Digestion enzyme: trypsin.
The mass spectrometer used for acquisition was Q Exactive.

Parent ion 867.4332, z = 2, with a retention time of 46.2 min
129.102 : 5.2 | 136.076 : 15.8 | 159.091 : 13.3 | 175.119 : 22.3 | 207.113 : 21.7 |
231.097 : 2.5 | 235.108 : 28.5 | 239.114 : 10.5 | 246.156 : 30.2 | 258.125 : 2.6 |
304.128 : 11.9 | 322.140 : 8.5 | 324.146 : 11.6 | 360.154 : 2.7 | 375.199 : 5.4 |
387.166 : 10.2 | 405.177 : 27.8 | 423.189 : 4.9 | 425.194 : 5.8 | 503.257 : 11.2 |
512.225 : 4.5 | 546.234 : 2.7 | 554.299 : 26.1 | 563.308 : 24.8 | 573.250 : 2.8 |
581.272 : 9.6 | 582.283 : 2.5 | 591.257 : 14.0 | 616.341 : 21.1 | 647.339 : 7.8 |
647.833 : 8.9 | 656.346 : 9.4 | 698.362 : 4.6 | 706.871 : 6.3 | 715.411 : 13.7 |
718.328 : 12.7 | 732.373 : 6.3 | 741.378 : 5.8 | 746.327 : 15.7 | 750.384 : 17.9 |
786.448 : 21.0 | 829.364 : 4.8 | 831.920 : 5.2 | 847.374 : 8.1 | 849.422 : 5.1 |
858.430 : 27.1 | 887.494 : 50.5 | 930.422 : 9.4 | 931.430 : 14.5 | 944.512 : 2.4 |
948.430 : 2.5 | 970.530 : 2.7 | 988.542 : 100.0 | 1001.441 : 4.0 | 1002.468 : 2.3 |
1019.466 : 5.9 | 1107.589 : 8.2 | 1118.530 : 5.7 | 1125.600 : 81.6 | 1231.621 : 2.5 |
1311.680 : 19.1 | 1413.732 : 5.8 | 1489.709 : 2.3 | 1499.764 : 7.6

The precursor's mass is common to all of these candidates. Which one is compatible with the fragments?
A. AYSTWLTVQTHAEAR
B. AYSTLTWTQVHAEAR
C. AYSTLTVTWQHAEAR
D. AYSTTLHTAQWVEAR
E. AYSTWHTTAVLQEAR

Candidate E, AYSTWHTTAVLQEAR. Matching the b and y ions to the spectrum gives 14 for A, 12 for B, 12 for C, 12 for D and 26 for E.

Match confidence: very high, 99%
Interpreted peaks: immonium Y at 136.08; immonium W at 159.09; y1 at 175.12; a2 at 207.11; b2 at 235.11; int(HT) at 239.11; y2 at 246.16; b3-18 at 304.13; b3 at 322.14; int(WH) at 324.15; y3 at 375.20; b4-18 at 405.18; b4 at 423.19; int(TWH) at 425.19; y4 at 503.26; int(STWH) at 512.23; y10-18(2+) at 554.30; y10(2+) at 563.31; b5-18 at 591.26; y5 at 616.34; y11-18(2+) at 647.34; y11-17(2+) at 647.83; y11(2+) at 656.35; y12-17(2+) at 698.36; y12(2+) at 706.87; y6 at 715.41; a6 at 718.33; y13-18(2+) at 741.38; b6 at 746.33; y13(2+) at 750.38; y7 at 786.45; b7-18 at 829.36; y14(2+) at 831.92; b7 at 847.37; parent-18(2+) at 858.43; y8 at 887.49; b8-18 at 930.42; b8 at 948.43; y9-18 at 970.53; y9 at 988.54; b9-18 at 1001.44; b9 at 1019.47; y10-18 at 1107.59; b10 at 1118.53; y10 at 1125.60; b11 at 1231.62; y11 at 1311.68; y13 at 1499.76